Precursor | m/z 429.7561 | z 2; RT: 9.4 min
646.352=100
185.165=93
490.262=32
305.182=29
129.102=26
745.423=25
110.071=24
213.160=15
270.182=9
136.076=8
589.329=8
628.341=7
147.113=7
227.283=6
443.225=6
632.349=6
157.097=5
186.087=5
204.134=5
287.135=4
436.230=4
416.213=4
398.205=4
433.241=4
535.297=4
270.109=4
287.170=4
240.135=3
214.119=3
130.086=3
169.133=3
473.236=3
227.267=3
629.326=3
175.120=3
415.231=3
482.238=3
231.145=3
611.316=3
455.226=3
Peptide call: IVGVGQTGK
Probability correct: 0.99
Modifications: none
Formula: C37H67N11O12
Theoretical neutral mass: 857.4971 Da
Mass error: +0.7 ppm
Bonds covered: 8 of 8
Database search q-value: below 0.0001
Measured neutral mass: 857.498 Da
Interpreted peaks:
m/z 129.102: y1-H2O
m/z 130.086: y1-NH3
m/z 147.113: y1
m/z 157.097: int VG
m/z 185.165: a2
m/z 186.087: int GQ
m/z 204.134: y2
m/z 213.160: b2
m/z 214.119: int GVG
m/z 270.182: b3
m/z 287.135: int GQT
m/z 287.170: y3-H2O
m/z 305.182: y3
m/z 415.231: y4-H2O
m/z 416.213: y4-NH3
m/z 433.241: y4
m/z 473.236: y5-NH3
m/z 490.262: y5
m/z 589.329: y6
m/z 628.341: y7-H2O
m/z 629.326: y7-NH3
m/z 646.352: y7
m/z 745.423: y8

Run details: Digested with trypsin. Tandem mass spectra were obtained by HCD.